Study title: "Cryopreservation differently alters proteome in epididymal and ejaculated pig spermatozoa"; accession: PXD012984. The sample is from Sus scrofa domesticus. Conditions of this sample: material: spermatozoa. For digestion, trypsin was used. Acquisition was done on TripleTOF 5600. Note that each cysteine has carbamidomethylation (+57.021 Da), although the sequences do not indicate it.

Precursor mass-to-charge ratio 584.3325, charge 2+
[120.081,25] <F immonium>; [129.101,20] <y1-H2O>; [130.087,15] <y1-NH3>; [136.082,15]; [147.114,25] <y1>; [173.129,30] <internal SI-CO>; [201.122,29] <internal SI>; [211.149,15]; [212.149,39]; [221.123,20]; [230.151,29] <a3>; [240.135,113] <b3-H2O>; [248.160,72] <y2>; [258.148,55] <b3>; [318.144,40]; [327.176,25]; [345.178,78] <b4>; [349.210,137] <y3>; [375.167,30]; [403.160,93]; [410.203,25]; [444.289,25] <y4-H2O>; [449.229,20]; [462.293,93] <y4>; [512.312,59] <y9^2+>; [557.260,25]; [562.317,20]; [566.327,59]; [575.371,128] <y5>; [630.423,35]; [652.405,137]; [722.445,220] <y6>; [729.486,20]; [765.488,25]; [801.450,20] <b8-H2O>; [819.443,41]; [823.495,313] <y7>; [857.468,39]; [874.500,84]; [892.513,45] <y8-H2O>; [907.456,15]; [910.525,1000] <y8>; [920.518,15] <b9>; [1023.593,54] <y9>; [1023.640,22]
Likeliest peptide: GSISTFLLTTK 99%
Molecular formula: C53H90N12O17; Calculated monoisotopic mass: 1166.6547 Da; Precursor mass error: -3.6 ppm; Precursor neutral mass: 1166.650 Da; Order not fixed by the main ion series: G1-S2